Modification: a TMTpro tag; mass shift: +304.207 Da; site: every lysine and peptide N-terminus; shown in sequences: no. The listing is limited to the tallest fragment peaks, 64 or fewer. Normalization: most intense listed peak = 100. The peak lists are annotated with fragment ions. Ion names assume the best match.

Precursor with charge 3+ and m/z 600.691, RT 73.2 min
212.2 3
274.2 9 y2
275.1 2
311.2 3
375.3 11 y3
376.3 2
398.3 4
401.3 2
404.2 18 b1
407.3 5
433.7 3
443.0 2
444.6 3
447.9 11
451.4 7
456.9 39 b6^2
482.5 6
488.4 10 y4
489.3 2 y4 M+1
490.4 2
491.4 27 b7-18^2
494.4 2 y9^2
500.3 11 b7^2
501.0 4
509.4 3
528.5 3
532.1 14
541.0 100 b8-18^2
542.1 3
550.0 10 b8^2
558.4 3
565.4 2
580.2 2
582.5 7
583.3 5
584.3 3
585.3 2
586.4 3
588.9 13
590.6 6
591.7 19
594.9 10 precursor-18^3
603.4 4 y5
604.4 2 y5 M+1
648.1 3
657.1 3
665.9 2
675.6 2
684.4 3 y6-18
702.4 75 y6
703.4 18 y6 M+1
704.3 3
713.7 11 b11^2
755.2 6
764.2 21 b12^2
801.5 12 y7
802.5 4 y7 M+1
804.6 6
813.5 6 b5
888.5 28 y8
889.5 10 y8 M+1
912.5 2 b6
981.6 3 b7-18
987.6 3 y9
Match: VPTPNVSVVDLTVR
Match confidence: 99%
Modified residues: only the fixed ones | Molecular formula: C74[13C]7H139N19[15N]2O24 | Monoisotopic mass: 1799.0477 Da | Explained intensity: 72% | Cleavages seen: 9 of 13 | Residues the ladder does not order: P2-N5, V13-R14

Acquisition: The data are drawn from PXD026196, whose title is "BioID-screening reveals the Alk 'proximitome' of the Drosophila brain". Sample: Drosophila melanogaster. Sample details: material: larval brain; extract: streptavidin pull-down of biotinylated proteins. Proteins were cut into peptides with trypsin. Which instrument and fragmentation? Orbitrap Fusion Lumos and CID. MS2 resolution: low (0.5 m/z tolerance).